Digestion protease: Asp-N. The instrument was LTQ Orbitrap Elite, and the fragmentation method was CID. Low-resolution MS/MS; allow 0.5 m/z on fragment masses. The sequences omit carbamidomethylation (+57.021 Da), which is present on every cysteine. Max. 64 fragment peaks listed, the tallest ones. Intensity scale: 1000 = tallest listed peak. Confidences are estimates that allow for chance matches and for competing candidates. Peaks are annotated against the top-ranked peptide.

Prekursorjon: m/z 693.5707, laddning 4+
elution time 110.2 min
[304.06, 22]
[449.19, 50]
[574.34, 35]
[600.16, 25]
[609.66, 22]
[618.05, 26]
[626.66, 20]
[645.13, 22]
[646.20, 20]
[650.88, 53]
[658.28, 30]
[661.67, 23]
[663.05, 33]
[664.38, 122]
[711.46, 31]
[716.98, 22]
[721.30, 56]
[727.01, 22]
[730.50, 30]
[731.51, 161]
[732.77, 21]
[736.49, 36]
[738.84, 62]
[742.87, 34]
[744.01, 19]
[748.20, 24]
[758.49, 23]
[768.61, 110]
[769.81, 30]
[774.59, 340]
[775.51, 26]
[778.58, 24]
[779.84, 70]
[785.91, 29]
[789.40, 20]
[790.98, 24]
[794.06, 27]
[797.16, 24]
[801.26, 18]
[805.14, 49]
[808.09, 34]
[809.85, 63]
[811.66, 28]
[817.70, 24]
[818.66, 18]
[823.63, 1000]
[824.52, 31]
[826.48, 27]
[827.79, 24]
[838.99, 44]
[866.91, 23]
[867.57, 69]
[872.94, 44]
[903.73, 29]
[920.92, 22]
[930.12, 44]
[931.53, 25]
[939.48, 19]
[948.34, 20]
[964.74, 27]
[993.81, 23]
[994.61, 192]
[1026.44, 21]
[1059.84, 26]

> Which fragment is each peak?
b3+ (304.06), y5+ (574.34), y6+ (721.30), y19+++ (731.51), y20-H2O+++ (768.61), y20+++ (774.59), y21+++ (823.63), y8+ (931.53), b9-H2O+ (948.34), y17-H2O++ (994.61)

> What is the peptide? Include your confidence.
DGMFEADEAYFKIHGEPLFSSHML (prob. 0.99)

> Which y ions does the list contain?
y5, y6, y8, y19, y20 and y21.

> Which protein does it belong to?
Fructose-bisphosphate aldolase (fba1, P36580), residues 119 to 142.

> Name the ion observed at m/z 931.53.
It is y8+ at m/z 931.53: the last 8 residues (PLFSSHML), charge 1+.